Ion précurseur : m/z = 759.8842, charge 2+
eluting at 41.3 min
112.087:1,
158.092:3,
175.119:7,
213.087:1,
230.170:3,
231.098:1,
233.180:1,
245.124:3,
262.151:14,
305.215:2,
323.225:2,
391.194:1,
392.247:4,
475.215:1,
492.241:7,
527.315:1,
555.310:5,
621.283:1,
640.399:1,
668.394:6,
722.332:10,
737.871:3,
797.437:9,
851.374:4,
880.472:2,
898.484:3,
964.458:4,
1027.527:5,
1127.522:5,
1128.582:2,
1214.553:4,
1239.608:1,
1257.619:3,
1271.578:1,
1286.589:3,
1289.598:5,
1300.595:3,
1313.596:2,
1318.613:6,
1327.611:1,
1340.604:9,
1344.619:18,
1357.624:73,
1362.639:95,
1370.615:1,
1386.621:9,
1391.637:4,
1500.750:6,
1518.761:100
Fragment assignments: 175.119 y1 +R | 262.151 y2 +S | 391.194 y3 +E | 492.241 y4 +T | 621.283 y5 +E | 722.332 y6 +T | 851.374 y7 +E | 964.458 y8 +I | 1127.522 y9 +Y | 392.247 b1 +(+304.21)-S | 555.310 b2 +Y | 668.394 b3 +I | 797.437 b4 +E | 898.484 b5 +T | 1027.527 b6 +E | 1128.582 b7 +T | 1257.619 b8 +E | 158.092 y1-NH3 | 245.124 y2-NH3 | 475.215 y4-NH3 | 880.472 b5-H2O | 1239.608 b8-H2O | 527.315 a2 | 640.399 a3 | 1518.761 p | 112.087 R-NH3 immonium | 305.215 intact tag
First choice: (+304.21)-SYIETETESR - 0.99
Modifications: a TMTpro tag on the N-terminus; Formula: C58[13C]7H104N14[15N]2O25; Bonds covered: 9 of 9; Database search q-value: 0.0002; Observed mass: 1517.754 Da; Residues whose order the peaks leave open: none

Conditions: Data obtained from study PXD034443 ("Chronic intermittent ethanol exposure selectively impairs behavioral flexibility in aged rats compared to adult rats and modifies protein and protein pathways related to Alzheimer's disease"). The biological material was derived from Rattus norvegicus. Sample conditions: material: hippocampus; time: young adult (8 weeks old at start); tmt mix: ethanol gavage and water gavage rats; fraction: 10. enzyme=trypsin. What were the spectra measured on? Q Exactive HF.